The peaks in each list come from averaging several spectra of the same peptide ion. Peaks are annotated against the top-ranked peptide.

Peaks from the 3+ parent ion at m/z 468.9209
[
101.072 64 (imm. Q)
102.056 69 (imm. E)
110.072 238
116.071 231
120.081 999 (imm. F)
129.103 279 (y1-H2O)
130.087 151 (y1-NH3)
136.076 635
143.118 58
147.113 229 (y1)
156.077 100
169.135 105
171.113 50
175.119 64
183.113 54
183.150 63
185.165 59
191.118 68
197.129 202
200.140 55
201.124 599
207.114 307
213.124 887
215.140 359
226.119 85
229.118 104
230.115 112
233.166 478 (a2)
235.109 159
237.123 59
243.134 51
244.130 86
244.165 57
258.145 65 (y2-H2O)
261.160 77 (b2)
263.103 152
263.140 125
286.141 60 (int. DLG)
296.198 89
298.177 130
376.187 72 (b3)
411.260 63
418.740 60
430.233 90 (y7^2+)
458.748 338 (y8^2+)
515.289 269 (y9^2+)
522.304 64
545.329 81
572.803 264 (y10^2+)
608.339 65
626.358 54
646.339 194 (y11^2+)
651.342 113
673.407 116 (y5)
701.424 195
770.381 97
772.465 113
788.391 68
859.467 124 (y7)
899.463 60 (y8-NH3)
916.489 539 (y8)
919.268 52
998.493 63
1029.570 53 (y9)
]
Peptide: LFDLGGEQRLEK
Confidence in the match: firm
Close rivals: -
Chemical formula: C62H101N17O20
Monoisotopic mass: 1403.7409 Da
Share of listed intensity explained: 42%
Cleavages seen: 7 of 11
Source protein: Adenine phosphoribosyltransferase (apt, P69503)
Taxon: Escherichia coli

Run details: The sample was obtained from Escherichia coli. For these spectra the fragmentation method was HCD.